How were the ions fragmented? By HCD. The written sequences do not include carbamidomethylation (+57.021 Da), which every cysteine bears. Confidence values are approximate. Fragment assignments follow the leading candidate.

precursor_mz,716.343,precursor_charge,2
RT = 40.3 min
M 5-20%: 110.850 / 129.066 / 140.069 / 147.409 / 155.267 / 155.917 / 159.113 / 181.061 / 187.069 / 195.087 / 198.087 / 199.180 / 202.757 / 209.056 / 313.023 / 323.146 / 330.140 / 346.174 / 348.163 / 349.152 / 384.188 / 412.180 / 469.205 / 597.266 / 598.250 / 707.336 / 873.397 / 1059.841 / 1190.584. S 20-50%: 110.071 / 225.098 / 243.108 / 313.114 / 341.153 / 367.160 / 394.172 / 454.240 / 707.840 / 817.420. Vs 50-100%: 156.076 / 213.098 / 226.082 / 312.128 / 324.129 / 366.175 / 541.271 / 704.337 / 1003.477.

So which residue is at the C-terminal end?
The residue is histidine (H).

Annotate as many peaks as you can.
mz,ion
156.08,y1 +H
213.10,y2 +G
341.15,y3 +Q
454.24,y4 +L
541.27,y5 +S
704.34,y6 +Y
817.42,y7 +I
1003.48,y9 +GE
243.11,b2 +QN
330.14,b3 +S
195.09,y2-H2O
323.15,y3-H2O
324.13,y3-NH3
225.10,b2-H2O
226.08,b2-NH3
312.13,b3-H2O
313.11,b3-NH3
412.18,b4-NH3
469.21,b5-NH3
597.27,b6-H2O
598.25,b6-NH3
707.34,p-H2O++
110.07,immonium H

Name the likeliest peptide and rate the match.
QNSVGEIYSLQGH, probability 99%

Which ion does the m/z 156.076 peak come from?
m/z 156.076 corresponds to y1, i.e. the last residue (H), charge 1+.

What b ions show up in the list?
b2 and b3.

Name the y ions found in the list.
y1, y2, y3, y4, y5, y6, y7 and y9.

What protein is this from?
Docking protein 6 (DOK6, Q6PKX4), residues 275 to 287.